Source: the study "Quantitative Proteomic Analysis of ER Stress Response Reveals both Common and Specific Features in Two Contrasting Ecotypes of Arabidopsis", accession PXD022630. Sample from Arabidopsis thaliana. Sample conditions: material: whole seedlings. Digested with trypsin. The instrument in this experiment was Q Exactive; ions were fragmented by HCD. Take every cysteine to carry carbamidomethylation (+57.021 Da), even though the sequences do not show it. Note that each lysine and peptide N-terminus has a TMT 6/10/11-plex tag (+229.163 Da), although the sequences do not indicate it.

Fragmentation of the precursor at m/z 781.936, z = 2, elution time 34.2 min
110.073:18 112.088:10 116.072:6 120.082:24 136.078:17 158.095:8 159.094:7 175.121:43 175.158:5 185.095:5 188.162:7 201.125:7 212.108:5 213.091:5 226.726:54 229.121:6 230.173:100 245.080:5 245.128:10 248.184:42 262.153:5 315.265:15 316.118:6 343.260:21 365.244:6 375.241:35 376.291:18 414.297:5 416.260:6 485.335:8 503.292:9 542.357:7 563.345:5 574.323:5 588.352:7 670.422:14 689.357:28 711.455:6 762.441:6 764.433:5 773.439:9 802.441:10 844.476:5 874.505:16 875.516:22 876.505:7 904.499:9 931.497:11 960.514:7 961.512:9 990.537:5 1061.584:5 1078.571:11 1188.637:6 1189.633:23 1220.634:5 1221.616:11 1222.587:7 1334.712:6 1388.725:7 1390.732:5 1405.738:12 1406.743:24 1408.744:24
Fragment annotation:
175.121	y1 +R
262.153	y2 +S
375.241	y3 +L
874.505	y8
343.260	b1 +L
503.292	b2 +C
574.323	b3 +A
689.357	b4 +D
802.441	b5 +L
960.514	b7 +TG
1188.637	b9 +LD
1388.725	b11 +LS
158.095	y1-NH3
245.128	y2-NH3
315.265	a1
112.088	Imm-R-NH3
230.173	cleaved tag
Possible peptides:
1. LCADLTGLDLSR | very high
Modified residues: only the fixed ones
Bonds covered: 9 of 11
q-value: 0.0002
Precursor neutral mass: 1561.857 Da
Order not shown by the fragments: T6-G7, L8-D9